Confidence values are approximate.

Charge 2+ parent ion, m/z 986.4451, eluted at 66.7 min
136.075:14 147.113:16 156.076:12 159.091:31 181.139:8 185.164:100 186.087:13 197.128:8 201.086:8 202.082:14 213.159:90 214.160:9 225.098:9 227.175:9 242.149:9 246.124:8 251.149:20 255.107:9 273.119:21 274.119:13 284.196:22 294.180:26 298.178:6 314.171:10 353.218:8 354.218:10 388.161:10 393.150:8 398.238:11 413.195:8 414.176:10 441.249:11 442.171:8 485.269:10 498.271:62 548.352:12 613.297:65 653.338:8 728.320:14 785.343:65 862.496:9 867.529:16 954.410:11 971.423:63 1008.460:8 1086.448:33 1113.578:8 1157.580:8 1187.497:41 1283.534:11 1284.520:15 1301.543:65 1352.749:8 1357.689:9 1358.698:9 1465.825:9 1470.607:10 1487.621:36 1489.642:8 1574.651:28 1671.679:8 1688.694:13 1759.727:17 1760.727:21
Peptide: LVANSWNTDWGDN(+0.98)GFFK (99%)
PTMs: deamidation on N13
Theoretical neutral mass: 1970.8799 Da
Error: -2.2 ppm
Bond coverage: 15 of 16
Neutral mass: 1970.876 Da
Stretches of unproven order: L1-V2
Matched peaks:
- y1, 147.113
- immonium W, 159.091
- a2, 185.164
- internal AN, 186.087
- internal NS, 202.082
- b2, 213.159
- internal SW-CO, 246.124
- internal ANS-H2O, 255.107
- internal ANS, 273.119
- internal SW, 274.119
- b3, 284.196
- y2, 294.180
- internal NSW, 388.161
- b4, 398.238
- y3, 441.249
- b5, 485.269
- y4, 498.271
- y5, 613.297
- b6-H2O, 653.338
- y6, 728.320
- y7, 785.343
- y8, 971.423
- y9, 1086.448
- y10, 1187.497
- y11-H2O, 1283.534
- y11-NH3, 1284.520
- y11, 1301.543
- y12, 1487.621
- y13, 1574.651
- y14-NH3, 1671.679
- y14, 1688.694
- y15, 1759.727
- y15 isotope, 1760.727

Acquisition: organism=Homo sapiens. Recorded for this sample: strain: HCA2-hTert; material: primary fibroblasts; genotype: ATG5 knockout; treatment: heavy SILAC labeling (13C6 Arg, 13C6 Lys); time: 4 days of labeling; medium: SILAC MEM with 15% dialyzed FBS; setting: confluent quiescent culture; fraction: 6. Note that fragmentation was by HCD.